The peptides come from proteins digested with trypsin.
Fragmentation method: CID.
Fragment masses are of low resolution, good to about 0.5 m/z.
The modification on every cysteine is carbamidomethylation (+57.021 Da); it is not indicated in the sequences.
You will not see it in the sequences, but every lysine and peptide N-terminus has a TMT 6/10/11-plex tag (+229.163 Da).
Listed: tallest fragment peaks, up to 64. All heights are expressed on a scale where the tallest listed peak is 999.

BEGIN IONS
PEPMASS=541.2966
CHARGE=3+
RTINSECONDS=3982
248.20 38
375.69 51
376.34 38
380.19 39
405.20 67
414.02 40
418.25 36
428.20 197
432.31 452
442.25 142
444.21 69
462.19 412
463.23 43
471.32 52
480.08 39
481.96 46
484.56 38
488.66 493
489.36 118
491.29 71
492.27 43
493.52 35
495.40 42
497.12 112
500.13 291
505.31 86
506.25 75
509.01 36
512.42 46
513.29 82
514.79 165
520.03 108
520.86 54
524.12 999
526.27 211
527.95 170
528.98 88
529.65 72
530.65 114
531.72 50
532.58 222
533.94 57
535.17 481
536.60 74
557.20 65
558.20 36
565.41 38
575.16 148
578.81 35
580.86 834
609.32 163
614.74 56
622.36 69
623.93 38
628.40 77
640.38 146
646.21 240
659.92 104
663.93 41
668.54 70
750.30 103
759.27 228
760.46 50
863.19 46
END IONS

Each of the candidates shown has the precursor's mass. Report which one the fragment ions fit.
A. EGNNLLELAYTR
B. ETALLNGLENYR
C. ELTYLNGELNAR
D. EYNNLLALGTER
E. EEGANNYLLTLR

EYNNLLALGTER (D).

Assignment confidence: secure
Identified fragments: 405.20: y3; 462.19: y4; 575.16: y5; 646.21: y6; 759.27: y7; 380.19: y7²⁺; 750.30: b4; 432.31: b5²⁺; 488.66: b6²⁺; 524.12: b7²⁺; 580.86: b8²⁺; 609.32: b9²⁺; 659.92: b10²⁺; 557.20: y5-H2O; 535.17: prec-H2O³⁺; 463.23: y4 isotope; 760.46: y7 isotope